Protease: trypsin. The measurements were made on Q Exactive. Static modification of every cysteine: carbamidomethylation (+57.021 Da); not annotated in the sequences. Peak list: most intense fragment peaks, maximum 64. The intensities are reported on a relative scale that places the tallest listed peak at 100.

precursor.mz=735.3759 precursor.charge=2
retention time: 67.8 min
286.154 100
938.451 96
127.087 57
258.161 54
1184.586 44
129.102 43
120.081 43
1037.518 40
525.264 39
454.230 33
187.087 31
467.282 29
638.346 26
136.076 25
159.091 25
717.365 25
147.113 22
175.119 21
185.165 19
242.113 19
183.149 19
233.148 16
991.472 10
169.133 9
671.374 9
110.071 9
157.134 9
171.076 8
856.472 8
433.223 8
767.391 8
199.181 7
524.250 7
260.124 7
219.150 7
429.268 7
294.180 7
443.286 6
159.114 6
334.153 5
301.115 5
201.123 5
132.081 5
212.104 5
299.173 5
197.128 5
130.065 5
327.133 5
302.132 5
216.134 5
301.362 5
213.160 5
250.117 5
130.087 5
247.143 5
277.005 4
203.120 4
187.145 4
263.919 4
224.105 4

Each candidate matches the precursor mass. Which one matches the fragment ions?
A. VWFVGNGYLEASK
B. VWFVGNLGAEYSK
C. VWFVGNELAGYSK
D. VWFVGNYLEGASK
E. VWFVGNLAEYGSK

Final answer: C, VWFVGNELAGYSK. In terms of matched b and y ions, the counts are 7 for A, 7 for B, 10 for C, 7 for D and 8 for E.

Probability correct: 0.99
Peak labels: 120.081 -> imm. F, 129.102 -> y1-H2O, 130.087 -> y1-NH3, 136.076 -> imm. Y, 147.113 -> y1, 159.091 -> imm. W, 216.134 -> y2-H2O, 219.150 -> internal FV-CO, 247.143 -> internal FV, 258.161 -> a2, 286.154 -> b2, 301.115 -> internal GNE, 334.153 -> internal WF, 433.223 -> b3, 454.230 -> y4, 525.264 -> y5, 638.346 -> y6, 767.391 -> y7, 938.451 -> y9, 1037.518 -> y10, 1184.586 -> y11